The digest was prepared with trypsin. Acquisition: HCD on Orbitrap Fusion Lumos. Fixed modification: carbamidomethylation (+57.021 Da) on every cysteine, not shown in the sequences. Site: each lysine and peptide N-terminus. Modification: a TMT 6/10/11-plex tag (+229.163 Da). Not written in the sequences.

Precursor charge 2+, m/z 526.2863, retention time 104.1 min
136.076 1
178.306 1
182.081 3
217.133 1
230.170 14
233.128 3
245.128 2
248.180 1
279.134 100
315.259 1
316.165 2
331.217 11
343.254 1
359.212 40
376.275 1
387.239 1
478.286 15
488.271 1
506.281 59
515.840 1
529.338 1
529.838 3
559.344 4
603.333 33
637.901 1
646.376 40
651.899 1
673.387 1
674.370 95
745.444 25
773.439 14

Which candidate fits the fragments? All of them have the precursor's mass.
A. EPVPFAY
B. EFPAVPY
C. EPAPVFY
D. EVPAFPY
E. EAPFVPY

B; EFPAVPY. Matching b and y ions: 2 for A, 7 for B, 2 for C, 4 for D and 5 for E.

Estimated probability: 0.98
Assigned peaks:
136.076	immonium Y
182.081	y_1
217.133	int. FP-CO
230.170	intact tag
245.128	int. FP
279.134	y_2
316.165	int. FPA
331.217	a_1
359.212	b_1
478.286	a_2
488.271	b_2-H2O
506.281	b_2
603.333	b_3
646.376	a_4
674.370	b_4
745.444	a_5
773.439	b_5